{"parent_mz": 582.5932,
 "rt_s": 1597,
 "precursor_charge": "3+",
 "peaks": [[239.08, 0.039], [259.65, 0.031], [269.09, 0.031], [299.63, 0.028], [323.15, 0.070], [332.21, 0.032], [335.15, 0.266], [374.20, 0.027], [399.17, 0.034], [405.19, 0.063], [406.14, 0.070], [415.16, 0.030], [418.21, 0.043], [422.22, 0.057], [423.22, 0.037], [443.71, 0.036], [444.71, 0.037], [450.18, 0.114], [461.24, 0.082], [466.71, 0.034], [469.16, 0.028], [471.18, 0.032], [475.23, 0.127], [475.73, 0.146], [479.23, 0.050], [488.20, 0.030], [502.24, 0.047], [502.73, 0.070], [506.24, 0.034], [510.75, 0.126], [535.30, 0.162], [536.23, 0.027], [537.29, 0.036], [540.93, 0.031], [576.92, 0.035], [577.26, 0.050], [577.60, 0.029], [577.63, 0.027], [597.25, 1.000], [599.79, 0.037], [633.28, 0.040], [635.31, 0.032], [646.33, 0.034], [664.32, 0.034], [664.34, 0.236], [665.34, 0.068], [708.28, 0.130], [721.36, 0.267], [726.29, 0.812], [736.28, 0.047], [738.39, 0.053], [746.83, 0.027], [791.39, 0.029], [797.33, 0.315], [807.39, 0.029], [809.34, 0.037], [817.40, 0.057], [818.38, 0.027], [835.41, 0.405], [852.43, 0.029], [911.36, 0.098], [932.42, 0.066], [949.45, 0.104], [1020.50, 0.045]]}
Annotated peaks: 335.15 y2, 450.18 y3, 597.25 y4, 726.29 y5, 797.33 y6, 399.17 y6++, 911.36 y7, 323.15 b3, 422.22 b4, 535.30 b5, 664.34 b6, 721.36 b7, 835.41 b8, 418.21 b8++, 949.45 b9, 475.23 b9++, 1020.50 b10, 510.75 b10++, 708.28 y5-H2O, 405.19 b4-NH3, 646.33 b6-H2O, 817.40 b8-H2O, 818.38 b8-NH3, 932.42 b9-NH3, 466.71 b9-NH3++, 576.92 precursor-NH3+++, 415.16 internal EGNN, 475.73 b9++ M+1, 577.26 precursor-NH3+++ M+1
Ranked matches:
1) NAHVLEGNNAEFDC(+57.02)R	0.99
Elemental formula: C71H108N24O26S; Intensity explained: 79%; Bond coverage: 11 of 14; Precursor neutral mass: 1744.758 Da; Order not fixed by the main ion series: N1-H3, C14-R15

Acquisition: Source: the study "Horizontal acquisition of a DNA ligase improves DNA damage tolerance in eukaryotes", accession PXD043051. The sample originates from Adineta vaga. Sample conditions: material: whole animal soluble protein extract. Protease for the digest: trypsin. Instrument used: timsTOF Pro.